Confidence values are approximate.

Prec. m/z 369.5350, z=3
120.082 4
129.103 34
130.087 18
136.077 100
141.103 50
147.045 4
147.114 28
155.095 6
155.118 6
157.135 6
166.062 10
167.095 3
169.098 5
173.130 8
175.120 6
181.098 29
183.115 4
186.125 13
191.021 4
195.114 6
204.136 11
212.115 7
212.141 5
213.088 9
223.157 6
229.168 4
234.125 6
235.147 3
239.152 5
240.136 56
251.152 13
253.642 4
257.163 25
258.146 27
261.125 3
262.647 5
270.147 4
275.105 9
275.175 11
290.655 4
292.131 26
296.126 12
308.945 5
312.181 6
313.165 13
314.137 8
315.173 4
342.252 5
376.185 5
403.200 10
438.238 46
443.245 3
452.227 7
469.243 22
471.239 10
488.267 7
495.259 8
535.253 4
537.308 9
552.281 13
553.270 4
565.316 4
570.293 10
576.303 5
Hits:
* K[+57.0215]APDTVYQK (75%)
* [+57.0215]-KAPDTVYQK (15%)
Protein match: Egg-specific protein (693022, Q17219) | Residues: 542-550 | Taxon: Bombyx mori | Measured neutral mass: 1105.583 Da
Peaks accounted for for the leading candidate: b2-H2O 2+ 120.082; y1-H2O 129.103; y1-NH3 130.087; Y immonium 136.077; y1 147.114; b3-NH3 2+ 169.098; internal-PD 213.088; a2 229.168; b2-H2O 239.152; b2-NH3 240.136; b2 257.163; y2-NH3 258.146; y2 275.175; internal-YQ 292.131; internal-PDT-H2O 296.126; internal-PDT 314.137; y3 438.238; b4 469.243; y4 537.308; b5-H2O 552.281; b5-NH3 553.270; b5 570.293

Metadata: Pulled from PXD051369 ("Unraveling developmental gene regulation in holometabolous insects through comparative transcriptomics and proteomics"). Source species: Bombyx mori. The sample: material: whole animal; time: egg, freshly laid (white); stage: egg. Digestion enzyme: trypsin. The mass spectrometer used was Orbitrap Exploris 480, with HCD as the fragmentation method.